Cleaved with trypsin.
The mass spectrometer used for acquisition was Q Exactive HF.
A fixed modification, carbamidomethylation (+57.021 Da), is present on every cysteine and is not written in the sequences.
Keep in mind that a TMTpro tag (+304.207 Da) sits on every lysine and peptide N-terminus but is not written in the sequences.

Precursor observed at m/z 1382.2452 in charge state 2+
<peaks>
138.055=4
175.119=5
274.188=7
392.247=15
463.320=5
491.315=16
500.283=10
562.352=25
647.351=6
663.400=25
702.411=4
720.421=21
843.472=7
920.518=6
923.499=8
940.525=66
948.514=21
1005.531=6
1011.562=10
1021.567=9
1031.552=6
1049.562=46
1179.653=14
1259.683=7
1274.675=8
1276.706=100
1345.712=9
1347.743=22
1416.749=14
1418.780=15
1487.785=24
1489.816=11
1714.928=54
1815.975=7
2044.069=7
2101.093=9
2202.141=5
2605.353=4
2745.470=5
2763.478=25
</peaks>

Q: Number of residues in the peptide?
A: Residues: 25.

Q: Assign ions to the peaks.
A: 175.12 [y1] | 274.19 [y2] | 392.25 [b1] | 463.32 [a2] | 491.32 [b2] | 500.28 [y4] | 562.35 [b3] | 647.35 [y5] | 663.40 [b4] | 702.41 [b5-H2O] | 720.42 [b5] | 843.47 [y7] | 920.52 [a7] | 923.50 [y8-NH3] | 940.53 [y8] | 948.51 [b7] | 1011.56 [y9] | 1021.57 [a8] | 1031.55 [b8-H2O] | 1049.56 [b8] | 1179.65 [y11] | 1259.68 [y12-NH3] | 1274.68 [b10] | 1276.71 [y12] | 1345.71 [b11] | 1347.74 [y13] | 1416.75 [b12] | 1418.78 [y14] | 1487.79 [b13] | 1489.82 [y15] | 1714.93 [y17] | 1815.98 [y18] | 2044.07 [y20] | 2101.09 [y21] | 2202.14 [y22] | 2763.48 [precursor]

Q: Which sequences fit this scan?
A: SVATGPMTPQAAAPPAAPPVFPEVR - 0.99